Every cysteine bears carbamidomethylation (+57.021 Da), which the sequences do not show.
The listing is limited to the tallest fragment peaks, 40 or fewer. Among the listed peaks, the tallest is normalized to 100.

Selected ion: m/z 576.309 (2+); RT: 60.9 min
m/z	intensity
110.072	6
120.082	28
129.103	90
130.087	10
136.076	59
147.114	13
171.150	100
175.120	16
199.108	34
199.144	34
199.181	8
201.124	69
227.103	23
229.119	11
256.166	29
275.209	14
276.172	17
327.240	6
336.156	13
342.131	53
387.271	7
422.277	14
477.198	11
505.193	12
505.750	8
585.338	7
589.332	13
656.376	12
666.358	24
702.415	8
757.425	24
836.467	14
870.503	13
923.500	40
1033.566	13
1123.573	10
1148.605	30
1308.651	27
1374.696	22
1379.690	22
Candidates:
1. DISGLSSFGIR	strong, 90%
Modifications: none | Chemical formula: C50H82N14O17 | Intensity explained: 21% | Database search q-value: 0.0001 | Protein: Polysaccharide deacetylase (TPHV1_420004, A0A0B7GW43) | Residues: 129-139 | Residues the ladder does not order: D1-I2, G4-L5, S6-I10
Peak identities:
  120.082 imm(F)
  175.120 y(1)
  201.124 a(2)
  229.119 b(2)
  666.358 y(6)
  836.467 y(8)
  923.500 y(9)
Further peaks fit a co-eluting peptide: VVGVPEDYLTAYFKK (3+, m/z 576.98): y(1) 147.114, b(2) 199.144, b(3) 256.166, y(2) 275.209, y(3) 422.277, y(4) 585.338, y(5) 656.376, y(6) 757.425, y(9) 1148.605, y(11) 1374.696

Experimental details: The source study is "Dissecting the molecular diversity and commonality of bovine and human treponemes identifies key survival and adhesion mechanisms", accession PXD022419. Conditions of this sample: material: cell pellet. Peptides were produced with trypsin as the protease. The experiment used Q Exactive as its mass spectrometer.